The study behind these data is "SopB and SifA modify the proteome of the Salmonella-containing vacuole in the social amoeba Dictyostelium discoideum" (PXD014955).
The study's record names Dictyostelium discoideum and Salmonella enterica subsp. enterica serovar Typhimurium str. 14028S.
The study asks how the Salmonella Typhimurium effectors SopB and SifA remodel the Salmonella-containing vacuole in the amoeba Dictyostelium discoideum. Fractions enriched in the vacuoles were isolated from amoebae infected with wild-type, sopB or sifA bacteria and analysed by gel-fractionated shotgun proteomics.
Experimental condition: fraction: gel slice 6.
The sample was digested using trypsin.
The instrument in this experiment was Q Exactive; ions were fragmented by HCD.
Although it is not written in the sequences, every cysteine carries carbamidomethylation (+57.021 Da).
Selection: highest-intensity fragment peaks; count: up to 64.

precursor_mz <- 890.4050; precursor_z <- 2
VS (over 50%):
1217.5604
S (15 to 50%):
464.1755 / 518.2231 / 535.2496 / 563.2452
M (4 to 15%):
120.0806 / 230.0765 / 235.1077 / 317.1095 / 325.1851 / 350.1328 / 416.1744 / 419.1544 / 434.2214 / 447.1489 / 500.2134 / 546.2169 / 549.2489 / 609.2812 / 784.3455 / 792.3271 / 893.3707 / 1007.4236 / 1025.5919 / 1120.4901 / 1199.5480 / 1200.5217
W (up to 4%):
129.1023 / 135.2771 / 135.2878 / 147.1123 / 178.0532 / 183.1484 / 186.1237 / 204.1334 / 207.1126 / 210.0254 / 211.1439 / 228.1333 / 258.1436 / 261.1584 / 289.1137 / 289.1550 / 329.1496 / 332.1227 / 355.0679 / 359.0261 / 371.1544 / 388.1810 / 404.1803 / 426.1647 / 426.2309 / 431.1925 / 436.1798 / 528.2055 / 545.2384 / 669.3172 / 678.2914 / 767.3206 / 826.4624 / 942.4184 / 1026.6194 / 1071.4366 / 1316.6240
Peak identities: 147.1123: y1 +K, 434.2214: y4 +GTE, 549.2489: y5 +D, 678.2914: y6 +E, 792.3271: y7 +N, 893.3707: y8 +T, 1007.4236: y9 +N, 1217.5604: y11 +PL, 609.2812: y11++, 1316.6240: y12 +V, 235.1077: b2 +FS, 350.1328: b3 +D, 464.1755: b4 +N, 563.2452: b5 +V, 129.1023: y1-H2O, 258.1436: y2-H2O, 1199.5480: y11-H2O, 1200.5217: y11-NH3, 332.1227: b3-H2O, 447.1489: b4-NH3, 545.2384: b5-H2O, 546.2169: b5-NH3, 207.1126: a2, 436.1798: a4, 535.2496: a5, 183.1484: internal PL-CO, 211.1439: internal PL, 228.1333: internal LN, 230.0765: internal DN, 317.1095: internal SDN, 325.1851: internal PLN, 416.1744: internal SDNV, 426.2309: internal PLNT, 669.3172: internal PLNTNE, 120.0806: Imm-F
Likeliest peptide: FSDNVPLNTNEDGTEK [99%]
Elemental formula: C74H114N20O31 | Calculated mass: 1778.7959 Da | Precursor error: -0.2 ppm | Share of listed intensity explained: 76% | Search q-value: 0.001 | Source protein: Protein YIPF1 homolog (yipf1, Q54TS4) | Residues: 106-121 | Organism: Dictyostelium discoideum | Order not fixed by the main ion series: F1-S2, P6-L7, G13-E15